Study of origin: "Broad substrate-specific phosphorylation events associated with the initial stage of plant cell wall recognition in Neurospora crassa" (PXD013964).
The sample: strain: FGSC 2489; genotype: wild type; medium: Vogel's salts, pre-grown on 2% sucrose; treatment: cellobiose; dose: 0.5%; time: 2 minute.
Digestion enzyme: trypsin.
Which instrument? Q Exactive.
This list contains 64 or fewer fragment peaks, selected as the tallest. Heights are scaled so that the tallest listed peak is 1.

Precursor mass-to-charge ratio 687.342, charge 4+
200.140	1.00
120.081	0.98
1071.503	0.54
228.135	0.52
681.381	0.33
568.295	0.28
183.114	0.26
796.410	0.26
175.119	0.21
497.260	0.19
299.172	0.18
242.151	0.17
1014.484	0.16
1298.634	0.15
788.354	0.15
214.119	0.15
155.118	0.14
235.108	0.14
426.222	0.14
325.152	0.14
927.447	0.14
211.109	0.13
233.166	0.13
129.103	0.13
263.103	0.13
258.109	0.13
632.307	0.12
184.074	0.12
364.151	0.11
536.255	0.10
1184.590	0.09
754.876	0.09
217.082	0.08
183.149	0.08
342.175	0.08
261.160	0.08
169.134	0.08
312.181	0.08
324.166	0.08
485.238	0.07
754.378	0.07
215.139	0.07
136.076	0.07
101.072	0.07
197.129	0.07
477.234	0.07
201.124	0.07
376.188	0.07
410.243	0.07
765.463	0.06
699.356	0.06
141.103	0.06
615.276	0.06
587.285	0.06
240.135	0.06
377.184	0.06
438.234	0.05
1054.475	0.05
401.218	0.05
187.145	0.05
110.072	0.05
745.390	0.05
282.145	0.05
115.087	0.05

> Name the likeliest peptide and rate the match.
NLAADFLTDFIQVNIGSMDLAANHR
Conf.: 0.99

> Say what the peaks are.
{"200.140": "a2", "120.081": "immonium F", "1071.503": "y10", "228.135": "b2", "681.381": "y6", "568.295": "y5", "796.410": "y7", "175.119": "y1", "497.260": "y4", "299.172": "b3", "242.151": "internal IQ", "1014.484": "y9", "1298.634": "y12", "214.119": "internal VN", "235.108": "internal DF-CO", "426.222": "y3", "927.447": "y8", "211.109": "b2-NH3", "233.166": "internal FL-CO", "263.103": "internal DF", "258.109": "internal AAD", "632.307": "b6", "364.151": "internal TDF", "536.255": "y10++", "1184.590": "y11", "754.876": "y14-NH3++", "217.082": "internal TD", "261.160": "internal FL", "312.181": "y2", "485.238": "b5", "754.378": "y14-H2O++", "215.139": "internal LT", "101.072": "immonium Q", "197.129": "internal LT-H2O", "477.234": "internal DFLT", "376.188": "internal DFL", "699.356": "y13++", "615.276": "b6-NH3", "1054.475": "y10-NH3", "187.145": "internal LT-CO", "110.072": "immonium H", "745.390": "b7", "282.145": "b3-NH3"}

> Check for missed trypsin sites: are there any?
There are none.

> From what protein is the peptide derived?
ATP-dependent RNA helicase dbp2 (drh-1, Q7SBC6), residues 326 to 350.